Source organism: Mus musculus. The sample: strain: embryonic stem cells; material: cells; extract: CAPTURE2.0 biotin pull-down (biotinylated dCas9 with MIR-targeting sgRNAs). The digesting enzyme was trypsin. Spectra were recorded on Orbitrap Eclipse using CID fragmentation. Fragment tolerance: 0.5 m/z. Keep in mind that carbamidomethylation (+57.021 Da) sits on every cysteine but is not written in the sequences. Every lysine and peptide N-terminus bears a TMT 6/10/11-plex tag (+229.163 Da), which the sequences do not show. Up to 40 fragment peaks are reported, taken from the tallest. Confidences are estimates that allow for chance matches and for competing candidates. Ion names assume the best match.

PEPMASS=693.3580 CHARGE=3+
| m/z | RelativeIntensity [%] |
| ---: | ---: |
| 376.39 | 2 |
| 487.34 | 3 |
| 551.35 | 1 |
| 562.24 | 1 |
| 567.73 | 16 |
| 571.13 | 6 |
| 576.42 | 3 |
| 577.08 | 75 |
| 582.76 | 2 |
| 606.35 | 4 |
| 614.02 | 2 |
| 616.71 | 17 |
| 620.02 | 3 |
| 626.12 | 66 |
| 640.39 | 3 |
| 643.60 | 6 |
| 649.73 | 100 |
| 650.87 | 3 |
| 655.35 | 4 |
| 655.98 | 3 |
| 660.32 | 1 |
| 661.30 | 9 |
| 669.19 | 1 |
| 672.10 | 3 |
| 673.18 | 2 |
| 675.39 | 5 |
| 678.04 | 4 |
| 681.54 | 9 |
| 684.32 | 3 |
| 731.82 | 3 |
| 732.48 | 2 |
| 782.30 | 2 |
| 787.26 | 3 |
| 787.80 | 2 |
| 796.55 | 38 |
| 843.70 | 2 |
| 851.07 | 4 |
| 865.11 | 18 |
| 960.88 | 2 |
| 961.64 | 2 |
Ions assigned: b6++ (616.71) | b7++ (681.54) | b8++ (731.82) | b9++ (796.55) | b10++ (865.11) | b10+++ (577.08) | b11+++ (626.12) | b12+++ (649.73)
Top candidate: KQEEQMETEHFAL
Confidence in the match: 90%
PTMs: only the fixed ones
Elemental formula: C85[13C]8H146N20[15N]2O29S
Calculated mass: 2077.0556 Da
Error: -1.6 ppm
Bond coverage: 7 of 12
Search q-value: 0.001
From protein: PC4 and SFRS1-interacting protein (Psip1, A2BI12)
Taxon: Mus musculus
Neutral mass: 2077.052 Da